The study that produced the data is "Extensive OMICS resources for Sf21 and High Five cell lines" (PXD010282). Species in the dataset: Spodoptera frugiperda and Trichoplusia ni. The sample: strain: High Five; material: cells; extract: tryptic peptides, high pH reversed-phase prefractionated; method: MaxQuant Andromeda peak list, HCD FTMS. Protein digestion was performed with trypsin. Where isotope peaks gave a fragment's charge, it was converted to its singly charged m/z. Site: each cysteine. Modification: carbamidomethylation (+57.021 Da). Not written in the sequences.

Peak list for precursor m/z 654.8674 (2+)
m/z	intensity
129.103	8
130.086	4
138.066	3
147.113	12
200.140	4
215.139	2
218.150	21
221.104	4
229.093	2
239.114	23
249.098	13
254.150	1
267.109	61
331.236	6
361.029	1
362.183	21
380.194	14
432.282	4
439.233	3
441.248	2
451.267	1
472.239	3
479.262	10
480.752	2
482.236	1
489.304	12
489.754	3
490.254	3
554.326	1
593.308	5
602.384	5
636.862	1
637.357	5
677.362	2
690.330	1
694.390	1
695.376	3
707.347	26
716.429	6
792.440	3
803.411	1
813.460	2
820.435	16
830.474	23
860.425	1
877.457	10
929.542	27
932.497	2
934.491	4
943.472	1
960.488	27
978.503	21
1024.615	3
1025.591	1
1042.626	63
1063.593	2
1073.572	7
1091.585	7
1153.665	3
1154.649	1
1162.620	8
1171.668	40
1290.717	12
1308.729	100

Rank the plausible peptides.
HELVNNLGTIAK [0.99]

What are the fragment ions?
147.11,y1
218.15,y2
331.24,y3
432.28,y4
489.30,y5
602.38,y6
716.43,y7
830.47,y8
929.54,y9
1042.63,y10
1171.67,y11
267.11,b2
380.19,b3
479.26,b4
593.31,b5
707.35,b6
820.44,b7
877.46,b8
439.23,b8^2
978.50,b9
489.75,b9^2
1091.59,b10
1162.62,b11
129.10,y1-18
130.09,y1-17
200.14,y2-18
1024.62,y10-18
1025.59,y10-17
1153.67,y11-18
1154.65,y11-17
249.10,b2-18
362.18,b3-18
803.41,b7-17
860.43,b8-17
960.49,b9-18
480.75,b9-18^2
1073.57,b10-18
239.11,a2
451.27,a4
792.44,a7
1063.59,a10
1308.73,precursor
215.14,int. TI
229.09,int. NN
441.25,int. LVNN
490.25,b9^2 13C

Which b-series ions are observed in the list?
b2, b3, b4, b5, b6, b7, b8, b9, b10 and b11.

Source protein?
Endoplasmin (LOC113506484, A0A7E5WWA9, Trichoplusia ni), residues 161 to 172.